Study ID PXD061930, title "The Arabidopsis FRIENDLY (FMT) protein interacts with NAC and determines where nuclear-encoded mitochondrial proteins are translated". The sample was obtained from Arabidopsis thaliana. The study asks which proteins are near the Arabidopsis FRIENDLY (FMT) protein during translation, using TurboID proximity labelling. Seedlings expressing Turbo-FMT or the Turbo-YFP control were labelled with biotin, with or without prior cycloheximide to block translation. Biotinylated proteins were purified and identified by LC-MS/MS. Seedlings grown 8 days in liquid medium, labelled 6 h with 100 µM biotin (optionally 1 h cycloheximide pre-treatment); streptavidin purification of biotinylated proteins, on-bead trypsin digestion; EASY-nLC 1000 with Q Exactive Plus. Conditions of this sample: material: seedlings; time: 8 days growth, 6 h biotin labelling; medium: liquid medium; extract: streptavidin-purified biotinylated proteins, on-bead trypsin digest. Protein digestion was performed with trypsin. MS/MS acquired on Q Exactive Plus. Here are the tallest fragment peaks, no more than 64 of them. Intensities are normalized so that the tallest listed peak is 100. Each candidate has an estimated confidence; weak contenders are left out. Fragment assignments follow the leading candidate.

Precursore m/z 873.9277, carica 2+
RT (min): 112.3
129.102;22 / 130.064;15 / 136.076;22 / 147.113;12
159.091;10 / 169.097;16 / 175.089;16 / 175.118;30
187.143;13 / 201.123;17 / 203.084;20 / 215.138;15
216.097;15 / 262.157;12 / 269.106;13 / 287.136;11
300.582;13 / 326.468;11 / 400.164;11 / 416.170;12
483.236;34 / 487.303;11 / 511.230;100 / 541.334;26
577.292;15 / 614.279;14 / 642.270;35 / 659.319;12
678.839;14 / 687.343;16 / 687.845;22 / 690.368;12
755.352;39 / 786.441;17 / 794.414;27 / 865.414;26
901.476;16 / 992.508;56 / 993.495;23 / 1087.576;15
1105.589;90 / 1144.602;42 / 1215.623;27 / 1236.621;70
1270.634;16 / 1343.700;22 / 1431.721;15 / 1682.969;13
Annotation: 175.118: y1, 577.292: y5, 690.368: y6, 992.508: y9, 1105.589: y10, 1236.621: y11, 687.343: y12++, 511.230: b4, 642.270: b5, 755.352: b6, 287.136: y2-NH3, 1087.576: y10-H2O, 678.839: y12-NH3++, 483.236: a4, 865.414: precursor-NH3++, 187.143: int TL-CO, 215.138: int TL, 269.106: int HM, 136.076: immonium Y, 687.845: y12++ 13C
First choice: [Gln->pyro-Glu]-QYVHMLNSTLTATER
Probability correct: 0.99
Other candidates: none in contention
Chemical formula: C75H119N21O25S
Theoretical neutral mass: 1745.8407 Da
Error: +0.1 ppm
Backbone bonds with an ion: 7 of 14
Order not fixed by the main ion series: Q1-V3, N7-T9, T11-E14